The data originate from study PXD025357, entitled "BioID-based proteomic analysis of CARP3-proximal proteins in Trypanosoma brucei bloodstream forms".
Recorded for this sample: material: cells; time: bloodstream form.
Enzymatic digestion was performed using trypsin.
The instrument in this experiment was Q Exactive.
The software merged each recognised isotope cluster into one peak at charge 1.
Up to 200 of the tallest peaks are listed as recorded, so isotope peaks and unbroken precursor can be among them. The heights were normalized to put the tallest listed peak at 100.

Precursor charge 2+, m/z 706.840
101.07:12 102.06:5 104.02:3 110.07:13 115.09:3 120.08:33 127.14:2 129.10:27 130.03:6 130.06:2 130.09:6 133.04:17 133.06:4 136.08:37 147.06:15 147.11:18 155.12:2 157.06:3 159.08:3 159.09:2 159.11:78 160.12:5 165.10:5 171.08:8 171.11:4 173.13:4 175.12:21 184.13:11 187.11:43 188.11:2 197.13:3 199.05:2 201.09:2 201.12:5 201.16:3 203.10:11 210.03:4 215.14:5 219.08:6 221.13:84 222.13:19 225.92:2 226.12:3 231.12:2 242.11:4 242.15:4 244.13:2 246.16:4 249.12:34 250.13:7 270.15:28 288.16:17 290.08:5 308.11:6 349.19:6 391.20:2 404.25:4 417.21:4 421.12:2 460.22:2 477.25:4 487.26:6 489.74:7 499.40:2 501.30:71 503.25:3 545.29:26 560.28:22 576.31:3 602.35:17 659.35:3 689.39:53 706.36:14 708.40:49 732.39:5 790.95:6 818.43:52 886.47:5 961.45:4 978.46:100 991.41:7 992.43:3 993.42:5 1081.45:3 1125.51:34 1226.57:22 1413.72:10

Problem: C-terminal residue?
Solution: Lysine, symbol K.

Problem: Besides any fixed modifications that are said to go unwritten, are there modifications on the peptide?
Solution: Yes. Reportable: carbamidomethylation on C5.

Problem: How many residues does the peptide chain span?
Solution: 13 amino acid residues.

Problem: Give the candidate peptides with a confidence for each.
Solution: SVTFC[Carbamidomethyl]ESTPSGLK (confidence 99%)

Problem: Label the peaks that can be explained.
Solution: E immonium (102.06), F immonium (120.08), y1-H2O (129.10), y1-NH3 (130.09), C(cam) immonium (133.04), y1 (147.11), a2 (159.11), a2 13C (160.12), int GL (171.11), int VT-CO (173.13), b2 (187.11), b2 13C (188.11), int VT (201.12), int TF-CO (221.13), int TF-CO 13C (222.13), int PSG (242.11), int TF (249.12), int TF 13C (250.13), b3-H2O (270.15), b3 (288.16), int C[Carbamidomethyl]E (290.08), int FC[Carbamidomethyl] (308.11), y4 (404.25), b4-H2O (417.21), y9²⁺ (489.74), y5 (501.30), y6 (602.35), y7 (689.39), y8 (818.43), y9 (978.46), b9-H2O (991.41), y10 (1125.51), y11 (1226.57)

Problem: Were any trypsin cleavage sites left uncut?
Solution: No.